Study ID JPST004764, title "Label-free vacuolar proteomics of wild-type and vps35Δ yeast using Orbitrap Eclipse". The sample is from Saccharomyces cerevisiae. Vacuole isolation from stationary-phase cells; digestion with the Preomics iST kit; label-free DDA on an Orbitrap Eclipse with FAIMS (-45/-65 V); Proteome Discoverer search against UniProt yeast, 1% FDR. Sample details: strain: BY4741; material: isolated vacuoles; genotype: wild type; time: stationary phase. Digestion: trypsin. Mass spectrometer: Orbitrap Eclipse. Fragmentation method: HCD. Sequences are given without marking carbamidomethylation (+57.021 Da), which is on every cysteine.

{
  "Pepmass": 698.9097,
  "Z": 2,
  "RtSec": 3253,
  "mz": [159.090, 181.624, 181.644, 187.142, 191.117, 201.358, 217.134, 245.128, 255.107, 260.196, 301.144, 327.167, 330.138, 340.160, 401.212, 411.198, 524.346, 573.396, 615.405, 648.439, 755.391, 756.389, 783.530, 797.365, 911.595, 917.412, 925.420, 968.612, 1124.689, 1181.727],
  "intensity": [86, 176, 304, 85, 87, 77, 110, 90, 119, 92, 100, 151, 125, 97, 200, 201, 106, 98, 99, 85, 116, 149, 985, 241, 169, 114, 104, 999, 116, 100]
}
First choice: GASGGVGQPLSLLLK (near certain, 99%)
Molecular formula: C62H109N17O19
Calculated mass: 1395.8086 Da
Precursor error: -2.7 ppm
Matched intensity: 56%
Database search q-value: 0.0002
Protein match: Malate dehydrogenase, peroxisomal (MDH3, P32419)
Residues: 8-22
Taxon: Saccharomyces cerevisiae
Precursor neutral mass: 1395.805 Da
Peaks accounted for:
mz,ion
968.612,y9
783.530,y7
411.198,b6-H2O
911.595,y8
330.138,b5
255.107,b4-H2O
1124.689,y11
524.346,internal PLSLL
1181.727,y12
573.396,y5
260.196,y2